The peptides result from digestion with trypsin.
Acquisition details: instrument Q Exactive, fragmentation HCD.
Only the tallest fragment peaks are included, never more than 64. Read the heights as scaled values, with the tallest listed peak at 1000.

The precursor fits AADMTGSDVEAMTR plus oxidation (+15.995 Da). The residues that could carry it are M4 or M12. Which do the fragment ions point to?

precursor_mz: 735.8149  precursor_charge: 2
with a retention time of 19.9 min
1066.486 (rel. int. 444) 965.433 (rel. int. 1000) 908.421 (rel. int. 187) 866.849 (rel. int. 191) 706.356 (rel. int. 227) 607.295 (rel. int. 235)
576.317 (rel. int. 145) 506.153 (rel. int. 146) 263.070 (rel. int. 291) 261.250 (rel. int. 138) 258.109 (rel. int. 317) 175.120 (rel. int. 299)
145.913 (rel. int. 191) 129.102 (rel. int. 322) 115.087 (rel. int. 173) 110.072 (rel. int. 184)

The location is M4: AADM[Oxidation]TGSDVEAMTR. For y5 at 607.295, y9 at 965.433 and y10 at 1066.486, M4 gives a match and placement on M12 gives none.

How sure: 0.99
Assignments: 115.087 a2, 175.120 y1, 258.109 b3, 263.070 int DM[Oxidation], 607.295 y5, 706.356 y6, 908.421 y8, 965.433 y9, 1066.486 y10